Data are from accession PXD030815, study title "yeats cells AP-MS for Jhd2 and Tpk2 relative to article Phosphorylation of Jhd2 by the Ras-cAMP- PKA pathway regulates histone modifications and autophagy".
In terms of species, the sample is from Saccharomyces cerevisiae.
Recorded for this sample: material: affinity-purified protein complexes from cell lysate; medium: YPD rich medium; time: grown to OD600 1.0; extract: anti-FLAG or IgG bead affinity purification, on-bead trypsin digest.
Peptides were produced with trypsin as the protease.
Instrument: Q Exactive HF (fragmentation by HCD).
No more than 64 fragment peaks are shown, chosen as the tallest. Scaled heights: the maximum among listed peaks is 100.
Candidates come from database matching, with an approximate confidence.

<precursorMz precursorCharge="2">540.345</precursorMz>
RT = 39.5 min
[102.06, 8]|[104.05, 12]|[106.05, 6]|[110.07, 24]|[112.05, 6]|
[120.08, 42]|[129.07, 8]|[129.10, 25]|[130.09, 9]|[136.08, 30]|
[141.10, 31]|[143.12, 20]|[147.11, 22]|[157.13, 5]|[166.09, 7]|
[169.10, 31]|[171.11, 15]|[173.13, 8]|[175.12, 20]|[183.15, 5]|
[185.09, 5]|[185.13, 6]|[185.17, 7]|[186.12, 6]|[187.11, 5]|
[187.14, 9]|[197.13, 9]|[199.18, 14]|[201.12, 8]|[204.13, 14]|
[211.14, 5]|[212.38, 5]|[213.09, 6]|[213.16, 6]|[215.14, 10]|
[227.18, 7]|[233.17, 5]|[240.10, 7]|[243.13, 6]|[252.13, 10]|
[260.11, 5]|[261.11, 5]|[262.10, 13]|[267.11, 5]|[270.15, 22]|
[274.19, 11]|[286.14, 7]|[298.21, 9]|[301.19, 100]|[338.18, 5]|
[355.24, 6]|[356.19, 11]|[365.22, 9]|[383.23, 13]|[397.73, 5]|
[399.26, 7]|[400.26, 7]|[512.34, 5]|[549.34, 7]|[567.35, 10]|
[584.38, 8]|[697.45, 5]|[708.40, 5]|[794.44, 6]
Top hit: PATLIALVPGK
Assignment confidence: firm
Modifications: none
Elemental formula: C51H90N12O13
Calculated monoisotopic mass: 1078.6750 Da
Intensity explained: 46%
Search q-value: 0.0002
Protein match: FACT complex subunit SPT16 (SPT16, P32558)
Residues: 61-71
Precursor neutral mass: 1078.675 Da
Specificity: one end was not made by the enzyme
Residues the ladder does not order: P1-A2
Marked peaks: y(1) at 147.11, y(2) at 204.13, y(3) at 301.19, y(4) at 400.26, y(6) at 584.38, b(2) at 169.10, b(3) at 270.15, b(4) at 383.23, b(6) at 567.35, y(1)-H2O at 129.10, y(1)-NH3 at 130.09, y(2)-H2O at 186.12, y(2)-NH3 at 187.11, b(3)-H2O at 252.13, b(4)-H2O at 365.22, b(6)-H2O at 549.34, a(2) at 141.10, a(4) at 355.24, internal LIA at 298.21, internal ATLI at 399.26